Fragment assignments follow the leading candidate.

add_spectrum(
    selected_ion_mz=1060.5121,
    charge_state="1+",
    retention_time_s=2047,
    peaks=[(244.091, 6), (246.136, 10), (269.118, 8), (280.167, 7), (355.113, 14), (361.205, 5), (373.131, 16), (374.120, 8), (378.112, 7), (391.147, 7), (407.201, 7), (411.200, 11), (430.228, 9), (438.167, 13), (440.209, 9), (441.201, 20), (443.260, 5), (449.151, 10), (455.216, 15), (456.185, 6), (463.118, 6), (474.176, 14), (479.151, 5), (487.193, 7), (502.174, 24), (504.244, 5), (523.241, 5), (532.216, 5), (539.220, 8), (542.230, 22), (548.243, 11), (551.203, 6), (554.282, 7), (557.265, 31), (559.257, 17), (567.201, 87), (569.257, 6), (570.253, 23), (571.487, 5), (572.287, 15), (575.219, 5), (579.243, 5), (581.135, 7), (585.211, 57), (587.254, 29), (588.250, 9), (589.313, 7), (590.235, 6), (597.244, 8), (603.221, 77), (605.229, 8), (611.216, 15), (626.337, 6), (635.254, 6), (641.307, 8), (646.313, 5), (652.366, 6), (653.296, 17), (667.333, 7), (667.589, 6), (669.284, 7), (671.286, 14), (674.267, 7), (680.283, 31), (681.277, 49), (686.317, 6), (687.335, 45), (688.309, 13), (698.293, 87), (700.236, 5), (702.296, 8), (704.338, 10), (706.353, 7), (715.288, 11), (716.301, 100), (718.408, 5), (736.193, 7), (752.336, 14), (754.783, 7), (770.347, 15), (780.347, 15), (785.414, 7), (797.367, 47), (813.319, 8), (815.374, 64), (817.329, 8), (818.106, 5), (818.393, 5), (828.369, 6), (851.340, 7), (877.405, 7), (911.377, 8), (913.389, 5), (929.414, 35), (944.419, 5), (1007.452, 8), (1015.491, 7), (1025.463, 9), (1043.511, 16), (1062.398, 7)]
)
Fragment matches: [(374.120, "b3+"), (502.174, "b4+"), (603.221, "b5+"), (716.301, "b6+"), (815.374, "b7+"), (929.414, "b8+"), (585.211, "b5-H2O+"), (698.293, "b6-H2O+"), (797.367, "b7-H2O+"), (474.176, "a4+"), (575.219, "a5+"), (688.309, "a6+"), (373.131, "int. EDQ")]
Putative IDs:
1. EEDQTLVNL: 99%
PTMs: none | Molecular formula: C44H73N11O19 | Error: -3.4 ppm | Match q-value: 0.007 | From protein: Heterogeneous nuclear ribonucleoprotein U-like protein 2 (HNRNPUL2, Q1KMD3) | Residues: 240-248

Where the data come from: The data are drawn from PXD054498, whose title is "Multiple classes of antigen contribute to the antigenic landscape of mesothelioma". Derived from Homo sapiens. Pleural effusion cells lysed; HLA class I complexes immunoprecipitated with W6/32 on Protein A resin, eluted with 10% acetic acid, filtered through a 5 kDa cutoff; Evosep One Whisper 20 SPD, timsTOF Pro 2 DDA with iRT peptides. Recorded for this sample: material: pleural effusion cells; clinical group: epithelioid malignant pleural mesothelioma; extract: HLA class I peptides (W6/32 immunoprecipitation). Prep note: protease digestion skipped. What were the spectra measured on? Bruker Daltonics timsTOF series.